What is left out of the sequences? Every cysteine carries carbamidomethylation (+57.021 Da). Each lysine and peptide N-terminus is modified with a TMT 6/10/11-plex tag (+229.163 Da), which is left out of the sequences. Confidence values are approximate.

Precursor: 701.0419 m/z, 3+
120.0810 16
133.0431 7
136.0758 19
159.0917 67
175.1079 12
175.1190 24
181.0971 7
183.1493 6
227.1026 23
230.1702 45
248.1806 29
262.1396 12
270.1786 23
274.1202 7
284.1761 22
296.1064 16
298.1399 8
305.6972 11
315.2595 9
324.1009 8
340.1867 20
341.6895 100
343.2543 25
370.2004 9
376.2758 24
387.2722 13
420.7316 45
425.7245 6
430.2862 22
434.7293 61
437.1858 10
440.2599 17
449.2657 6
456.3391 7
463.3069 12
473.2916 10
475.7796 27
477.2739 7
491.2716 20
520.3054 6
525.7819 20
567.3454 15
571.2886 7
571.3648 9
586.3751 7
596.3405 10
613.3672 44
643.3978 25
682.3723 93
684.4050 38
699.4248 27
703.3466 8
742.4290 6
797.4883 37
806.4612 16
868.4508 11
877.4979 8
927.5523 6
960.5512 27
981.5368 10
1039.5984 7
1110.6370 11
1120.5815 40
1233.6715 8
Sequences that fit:
* LSHDWLCYLAPEIVR, probability 0.99
Theoretical neutral mass: 2100.1029 Da | Precursor mass error: +0.5 ppm | Intensity explained: 67% | Bonds covered: 12 of 14 | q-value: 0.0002 | Neutral mass: 2100.104 Da | Order taken from the database: P11-E12, I13-V14
Peaks accounted for: y(1) = 175.1190 | y(3) = 387.2722 | y(5) = 613.3672 | y(6) = 684.4050 | y(7) = 797.4883 | y(8) = 960.5512 | y(9) = 1120.5815 | y(10) = 1233.6715 | b(1) = 343.2543 | b(2) = 430.2862 | b(3) = 567.3454 | b(3)++ = 284.1761 | b(4) = 682.3723 | b(4)++ = 341.6895 | b(5) = 868.4508 | b(5)++ = 434.7293 | b(6) = 981.5368 | b(6)++ = 491.2716 | b(7)++ = 571.2886 | y(5)-NH3 = 596.3405 | b(5)-H2O++ = 425.7245 | a(1) = 315.2595 | internal-PE = 227.1026 | internal-LC = 274.1202 | internal-CY-CO = 296.1064 | internal-APE = 298.1399 | internal-CY = 324.1009 | internal-PEI = 340.1867 | internal-LCY = 437.1858 | imm(C(cam)) = 133.0431 | imm(Y) = 136.0758 | imm(W) = 159.0917 | intact tag = 230.1702

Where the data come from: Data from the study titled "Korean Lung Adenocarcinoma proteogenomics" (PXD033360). Species of origin: Homo sapiens. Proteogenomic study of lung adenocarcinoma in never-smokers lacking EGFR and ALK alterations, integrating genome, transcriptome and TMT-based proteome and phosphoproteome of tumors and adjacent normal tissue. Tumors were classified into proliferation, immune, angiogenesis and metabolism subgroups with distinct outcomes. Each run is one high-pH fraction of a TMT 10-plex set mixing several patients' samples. Peptides were produced with trypsin as the protease. Mass spectrometer: Q Exactive. Fragmentation method: HCD.